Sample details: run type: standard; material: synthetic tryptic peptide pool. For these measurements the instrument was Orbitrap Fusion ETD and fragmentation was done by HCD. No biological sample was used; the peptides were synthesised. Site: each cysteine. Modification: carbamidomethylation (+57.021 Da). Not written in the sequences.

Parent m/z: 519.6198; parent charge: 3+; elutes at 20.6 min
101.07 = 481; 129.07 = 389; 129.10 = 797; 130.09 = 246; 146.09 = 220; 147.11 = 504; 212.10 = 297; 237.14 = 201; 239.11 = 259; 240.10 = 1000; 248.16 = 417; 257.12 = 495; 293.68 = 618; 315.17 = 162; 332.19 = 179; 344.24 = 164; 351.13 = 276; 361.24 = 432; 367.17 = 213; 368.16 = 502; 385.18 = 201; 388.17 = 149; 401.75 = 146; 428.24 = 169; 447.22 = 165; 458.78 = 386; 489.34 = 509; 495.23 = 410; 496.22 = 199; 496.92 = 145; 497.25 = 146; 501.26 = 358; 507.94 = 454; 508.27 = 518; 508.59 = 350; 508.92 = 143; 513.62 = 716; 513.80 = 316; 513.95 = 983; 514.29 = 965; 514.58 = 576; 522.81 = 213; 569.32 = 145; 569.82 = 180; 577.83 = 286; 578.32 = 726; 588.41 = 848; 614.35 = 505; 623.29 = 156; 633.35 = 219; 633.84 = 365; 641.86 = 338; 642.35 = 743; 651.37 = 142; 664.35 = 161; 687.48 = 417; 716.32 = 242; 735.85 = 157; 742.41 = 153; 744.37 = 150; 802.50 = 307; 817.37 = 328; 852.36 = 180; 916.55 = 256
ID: QQQQQNDVVKLTK (confident)
Chemical formula: C65H113N21O23 | Explained intensity: 64% | Cleavages seen: 11 of 12 | Precursor neutral mass: 1555.838 Da
Ions assigned:
101.07 = 481 [a1]; 129.07 = 389 [?]; 129.10 = 797 [y1-H2O]; 130.09 = 246 [y1-NH3]; 146.09 = 220 [?]; 147.11 = 504 [y1]; 212.10 = 297 [?]; 237.14 = 201 [?]; 239.11 = 259 [b2-H2O]; 240.10 = 1000 [b2-NH3]; 248.16 = 417 [y2]; 257.12 = 495 [b2]; 293.68 = 618 [?]; 315.17 = 162 [?]; 332.19 = 179 [?]; 344.24 = 164 [y6^2]; 351.13 = 276 [?]; 361.24 = 432 [y3]; 367.17 = 213 [b3-H2O]; 368.16 = 502 [b3-NH3]; 385.18 = 201 [b3]; 388.17 = 149 [?]; 401.75 = 146 [y7^2]; 428.24 = 169 [?]; 447.22 = 165 [?]; 458.78 = 386 [y8^2]; 489.34 = 509 [y4]; 495.23 = 410 [b4-H2O]; 496.22 = 199 [b4-NH3]; 496.92 = 145 [?]; 497.25 = 146 [?]; 501.26 = 358 [?]; 507.94 = 454 [?]; 508.27 = 518 [?]; 508.59 = 350 [?]; 508.92 = 143 [?]; 513.62 = 716 [prec-H2O^3]; 513.80 = 316 [y9-H2O^2]; 513.95 = 983 [prec-NH3^3]; 514.29 = 965 [y9-NH3^2]; 514.58 = 576 [?]; 522.81 = 213 [y9^2]; 569.32 = 145 [?]; 569.82 = 180 [?]; 577.83 = 286 [y10-H2O^2]; 578.32 = 726 [y10-NH3^2]; 588.41 = 848 [y5]; 614.35 = 505 [?]; 623.29 = 156 [b5-H2O]; 633.35 = 219 [?]; 633.84 = 365 [?]; 641.86 = 338 [y11-H2O^2]; 642.35 = 743 [y11-NH3^2]; 651.37 = 142 [?]; 664.35 = 161 [?]; 687.48 = 417 [y6]; 716.32 = 242 [?]; 735.85 = 157 [?]; 742.41 = 153 [?]; 744.37 = 150 [?]; 802.50 = 307 [y7]; 817.37 = 328 [?]; 852.36 = 180 [b7-H2O]; 916.55 = 256 [y8]